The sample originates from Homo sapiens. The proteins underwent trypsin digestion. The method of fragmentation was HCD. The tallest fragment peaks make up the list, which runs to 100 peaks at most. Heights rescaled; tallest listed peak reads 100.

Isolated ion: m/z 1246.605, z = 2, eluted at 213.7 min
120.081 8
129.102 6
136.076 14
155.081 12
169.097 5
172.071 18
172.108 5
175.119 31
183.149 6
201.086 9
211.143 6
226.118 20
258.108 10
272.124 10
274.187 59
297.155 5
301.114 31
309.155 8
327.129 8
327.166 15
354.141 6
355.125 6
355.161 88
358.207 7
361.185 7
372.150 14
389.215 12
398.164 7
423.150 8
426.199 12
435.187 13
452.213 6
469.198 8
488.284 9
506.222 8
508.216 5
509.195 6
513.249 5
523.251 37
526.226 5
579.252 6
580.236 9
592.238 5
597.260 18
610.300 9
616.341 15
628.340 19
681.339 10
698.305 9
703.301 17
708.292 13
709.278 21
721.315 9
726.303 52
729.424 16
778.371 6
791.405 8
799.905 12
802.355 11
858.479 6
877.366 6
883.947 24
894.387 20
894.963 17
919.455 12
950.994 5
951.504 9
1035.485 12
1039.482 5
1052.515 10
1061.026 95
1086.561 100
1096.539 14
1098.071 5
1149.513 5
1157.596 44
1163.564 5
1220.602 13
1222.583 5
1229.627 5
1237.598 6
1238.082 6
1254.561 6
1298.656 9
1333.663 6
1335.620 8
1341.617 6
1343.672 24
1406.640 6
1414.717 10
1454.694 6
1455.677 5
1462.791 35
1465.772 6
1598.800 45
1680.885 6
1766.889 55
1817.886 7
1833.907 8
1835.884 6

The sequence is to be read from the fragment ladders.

The precursor appears at m/z 1246.605 with charge 2+; its neutral mass is 2491.195 Da.

y series | from C-terminus | start H2O + H+ (19.018):
y1 175.119: +156.101 = R
y2 274.187: +99.068 = V
y3 389.215: +115.028 = D
y4 488.284: +99.069 = V
y5 616.341: +128.057 = Q
y6 729.424: +113.083 = L/I
y7 858.479: +129.055 = E
y9 1086.561: +228.082 = tentatively M + P, or N + N, order unknown
y10 1157.596: +71.035 = A
y11 1343.672: +186.076 = W
y12 1414.717: +71.045 = A
y14 1598.800: +184.083 = tentatively P + S, order unknown
y16 1766.889: +168.089 = tentatively A + P, order unknown
Intact peptide (MH+) less the final y ion: 725.31 = an unread stretch

The b-ion series, read from the N-terminus, with a start of 1.007 (one proton):
b2 172.071: +171.064 = tentatively G + N, order unknown
b3 301.114: +129.043 = E
b4 372.150: +71.036 = A
b5 469.198: +97.048 = P
b6 526.226: +57.028 = G
b7 597.260: +71.034 = A
b8 726.303: +129.043 = E
b10 894.387: +168.084 = tentatively A + P, order unknown
b? 1149.513: +255.126 = an unread stretch
b? 1406.640: +257.127 = tentatively A + W, or E + K, order unknown

From these steps alone: [gap 171.064]EAPGAE[gap 168.084][gap 184.083]AWA[gap 228.082]ELQVDVR. Mass does not tell L from I, so L stands for either.

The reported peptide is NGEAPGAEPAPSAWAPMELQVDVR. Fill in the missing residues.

Gap 171.064 -> NG (171.064)
Gap 168.084 -> PA (168.090)
Gap 184.083 -> PS (184.085)
Gap 228.082 -> PM (228.093)
Whole peptide: calculated 2491.180 Da, measured 2491.195.

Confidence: firm, 99%
Peak annotations: 155.081 = internal PG, 169.097 = internal AP, 172.071 = b2, 175.119 = y1, 201.086 = internal EA, 226.118 = internal APG, 258.108 = internal GEA, 274.187 = y2, 297.155 = internal APGA, 301.114 = b3, 327.166 = internal APSA, 354.141 = b4-H2O, 355.125 = b4-NH3, 355.161 = internal GEAP, 372.150 = b4, 389.215 = y3, 452.213 = internal PGAEP, 469.198 = b5, 488.284 = y4, 508.216 = b6-H2O, 509.195 = b6-NH3, 513.249 = internal PSAWA, 523.251 = internal PGAEPA, 526.226 = b6, 579.252 = b7-H2O, 580.236 = b7-NH3, 597.260 = b7, 610.300 = internal PAPSAW, 616.341 = y5, 698.305 = a8, 708.292 = b8-H2O, 709.278 = b8-NH3, 726.303 = b8, 729.424 = y6, 799.905 = y14²⁺, 858.479 = y7, 877.366 = b10-NH3, 883.947 = y16²⁺, 894.387 = b10, 1052.515 = y20-NH3²⁺, 1061.026 = y20²⁺, 1086.561 = y9, 1096.539 = y21²⁺, 1149.513 = b13, 1157.596 = y10, 1237.598 = parent-H2O²⁺, 1238.082 = parent-NH3²⁺, 1343.672 = y11, 1406.640 = b15, 1414.717 = y12, 1598.800 = y14, 1766.889 = y16